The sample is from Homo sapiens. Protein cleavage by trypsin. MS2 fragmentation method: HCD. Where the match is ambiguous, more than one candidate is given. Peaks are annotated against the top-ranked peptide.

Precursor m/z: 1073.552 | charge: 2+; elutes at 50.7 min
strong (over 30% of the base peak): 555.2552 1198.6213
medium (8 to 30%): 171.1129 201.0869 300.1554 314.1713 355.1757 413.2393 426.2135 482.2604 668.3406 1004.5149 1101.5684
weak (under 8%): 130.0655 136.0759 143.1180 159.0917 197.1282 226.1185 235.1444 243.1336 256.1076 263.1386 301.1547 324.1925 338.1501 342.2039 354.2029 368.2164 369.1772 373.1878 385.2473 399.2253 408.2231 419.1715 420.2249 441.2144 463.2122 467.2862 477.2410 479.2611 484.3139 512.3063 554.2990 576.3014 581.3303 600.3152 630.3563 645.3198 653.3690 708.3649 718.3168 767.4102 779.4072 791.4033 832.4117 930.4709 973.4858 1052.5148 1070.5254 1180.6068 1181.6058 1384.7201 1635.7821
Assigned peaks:
  408.2231 y4
  479.2611 y5
  708.3649 y7
  779.4072 y8
  1004.5149 y10
  1101.5684 y11
  1198.6213 y12
  171.1129 b2
  300.1554 b3
  413.2393 b4
  512.3063 b5
  1180.6068 y12-H2O
  930.4709 b8-H2O
  143.1180 a2
  385.2473 a4
  484.3139 a5
  201.0869 internal-AE
  226.1185 internal-PQ
  235.1444 internal-VY-CO
  243.1336 internal-EI
  263.1386 internal-VY
  314.1713 internal-AEI
  324.1925 internal-EIV-H2O
  342.2039 internal-EIV
  420.2249 internal-PPPQ
  136.0759 Imm-Y
  159.0917 Imm-W
  1181.6058 y12-H2O isotope
Assignment: VAEIVYSWPPPQATQAGGFK (confidence 98%)
Mods: none
Chemical formula: C101H148N24O28
Theoretical neutral mass: 2145.0895 Da
Intensity explained: 59%
Backbone bonds with an ion: 11 of 19
From protein: Apoptosis facilitator Bcl-2-like protein 14 (BCL2L14, Q9BZR8)
Position in protein: 157-176
Species: Homo sapiens